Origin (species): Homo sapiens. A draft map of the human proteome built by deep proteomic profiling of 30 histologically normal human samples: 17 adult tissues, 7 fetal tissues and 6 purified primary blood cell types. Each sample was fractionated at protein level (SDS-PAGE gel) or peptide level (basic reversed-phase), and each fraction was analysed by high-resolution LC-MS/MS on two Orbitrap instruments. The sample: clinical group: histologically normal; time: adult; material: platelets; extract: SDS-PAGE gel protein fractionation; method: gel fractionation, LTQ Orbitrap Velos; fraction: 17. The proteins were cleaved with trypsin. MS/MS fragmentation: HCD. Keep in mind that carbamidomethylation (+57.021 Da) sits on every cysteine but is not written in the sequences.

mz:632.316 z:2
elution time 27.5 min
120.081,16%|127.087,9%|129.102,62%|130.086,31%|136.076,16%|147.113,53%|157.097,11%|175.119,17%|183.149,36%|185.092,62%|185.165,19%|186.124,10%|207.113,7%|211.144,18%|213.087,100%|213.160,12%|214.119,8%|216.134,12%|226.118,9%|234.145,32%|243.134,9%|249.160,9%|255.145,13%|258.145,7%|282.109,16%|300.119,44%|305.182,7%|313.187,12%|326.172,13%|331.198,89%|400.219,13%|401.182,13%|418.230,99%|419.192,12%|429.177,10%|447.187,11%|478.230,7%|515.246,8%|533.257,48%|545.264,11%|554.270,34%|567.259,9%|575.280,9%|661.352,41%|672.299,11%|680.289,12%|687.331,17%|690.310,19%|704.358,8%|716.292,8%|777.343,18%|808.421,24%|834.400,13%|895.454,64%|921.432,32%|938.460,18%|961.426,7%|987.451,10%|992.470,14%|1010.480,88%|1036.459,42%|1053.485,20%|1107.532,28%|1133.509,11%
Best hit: (carb)-LPDSFKDSPSK
Assignment confidence: confident, 99%
Molecular formula: C55H86N14O20 | Calculated monoisotopic mass: 1262.6143 Da | Taxon: Homo sapiens | Order not fixed by the main ion series: none
Peak labels: 120.081 F immonium; 129.102 a1+; 130.086 y1-NH3+; 147.113 y1+; 157.097 b1+; 185.092 internal-SP; 213.087 internal-PD; 216.134 y2-H2O+; 234.145 y2+; 282.109 internal-PDS-H2O; 300.119 internal-PDS; 313.187 y3-H2O+; 331.198 y3+; 400.219 y4-H2O+; 418.230 y4+; 447.187 internal-PDSF; 478.230 internal-DSFK; 515.246 y5-H2O+; 533.257 y5+; 545.264 y10-H2O++; 554.270 y10++; 575.280 internal-PDSFK; 661.352 y6+; 690.310 internal-PDSFKD; 808.421 y7+; 895.454 y8+; 992.470 y9-H2O+; 1010.480 y9+; 1107.532 y10+